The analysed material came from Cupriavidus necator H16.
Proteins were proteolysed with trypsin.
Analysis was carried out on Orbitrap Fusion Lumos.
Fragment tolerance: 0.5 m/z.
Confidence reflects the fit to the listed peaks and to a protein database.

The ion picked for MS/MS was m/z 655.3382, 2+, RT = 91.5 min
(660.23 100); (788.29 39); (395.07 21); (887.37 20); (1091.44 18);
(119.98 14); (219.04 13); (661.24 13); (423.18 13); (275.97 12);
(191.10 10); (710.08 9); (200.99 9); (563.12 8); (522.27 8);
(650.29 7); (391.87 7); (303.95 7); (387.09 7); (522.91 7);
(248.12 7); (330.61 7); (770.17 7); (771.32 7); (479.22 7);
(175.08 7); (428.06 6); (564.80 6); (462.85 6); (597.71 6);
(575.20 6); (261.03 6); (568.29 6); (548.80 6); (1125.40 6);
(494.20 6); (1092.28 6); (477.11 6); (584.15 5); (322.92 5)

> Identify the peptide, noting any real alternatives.
FAGFVQPPYQR
Assignment confidence: 99%

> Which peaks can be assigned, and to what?
y1 (175.08), a2 (191.10), b2-18 (200.99), b2 (219.04), a3 (248.12), b3 (275.97), y5^2 (330.61), a4 (395.07), b4 (423.18), a5 (494.20), b5 (522.27), y4 (563.12), b6 (650.29), y5 (660.23), y5+i (661.24), y6 (788.29), y7 (887.37), y9 (1091.44), y9+i (1092.28)

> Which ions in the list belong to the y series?
y1, y4, y5, y6, y7 and y9.

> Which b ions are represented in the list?
b2, b3, b4, b5 and b6.